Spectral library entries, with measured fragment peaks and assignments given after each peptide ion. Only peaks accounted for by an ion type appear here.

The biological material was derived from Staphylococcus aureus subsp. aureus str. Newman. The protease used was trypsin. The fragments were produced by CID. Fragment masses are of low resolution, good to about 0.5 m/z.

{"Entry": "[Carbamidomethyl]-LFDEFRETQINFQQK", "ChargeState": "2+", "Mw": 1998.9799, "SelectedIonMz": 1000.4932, "peaks": [[1853.95, 100, "b14"], [1725.92, 264, "b13"], [1683.77, 88, "y13 M+1"], [1682.86, 97, "y13"], [1598.83, 270, "b12 M+1"], [1597.88, 325, "b12"], [1451.74, 327, "b11 M+1"], [1450.74, 288, "b11"], [1337.67, 534, "b10 M+1"], [1336.68, 999, "b10"], [1291.74, 96, "y10"], [1224.68, 239, "b9 M+1"], [1223.59, 416, "b9"], [1096.64, 112, "b8 M+1"], [1095.50, 259, "b8"], [927.51, 112, "b14++"], [918.62, 78, "b14-H2O++"], [915.38, 85, "y14++"], [865.42, 128, "b6"], [842.08, 137, "y13++"], [799.60, 161, "b12++"], [784.62, 601, "y12++"], [778.46, 105, "y6 M+1"], [777.30, 241, "y6"], [720.06, 250, "y11++"], [665.46, 90, "y5 M+1"], [664.30, 377, "y5"], [647.35, 79, "y5-NH3"], [612.47, 124, "b9++"], [562.17, 82, "b4"], [550.27, 135, "y4"], [433.26, 95, "b3"], [386.24, 94, "y3-NH3"], [385.19, 81, "y3-H2O"]]}
Probability correct: 85%

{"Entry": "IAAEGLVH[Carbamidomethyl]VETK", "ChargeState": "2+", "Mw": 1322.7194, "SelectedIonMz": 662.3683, "peaks": [[1177.68, 96, "b11"], [1140.67, 61, "y10 M+1"], [1139.66, 143, "y10"], [1077.64, 145, "b10 M+1"], [1076.66, 415, "b10"], [1068.65, 147, "y9"], [947.54, 143, "b9"], [940.66, 150, "y8 M+1"], [939.58, 508, "y8"], [929.51, 75, "b9-H2O"], [882.52, 105, "y7"], [849.52, 60, "b8 M+1"], [848.51, 199, "b8"], [770.56, 73, "y6 M+1"], [769.51, 346, "y6"], [671.40, 46, "y5 M+1"], [670.29, 248, "y5"], [653.56, 401, "precursor-H2O++"], [606.02, 534, "y11++"], [570.48, 999, "y10++"], [534.87, 110, "y9++"], [527.41, 42, "a6"], [476.36, 140, "y4"], [470.39, 92, "y8++"], [414.31, 48, "a5"], [377.27, 53, "y3"], [359.31, 71, "y3-H2O"], [256.21, 44, "b3"], [248.17, 174, "y2"]]}
Probability correct: 90%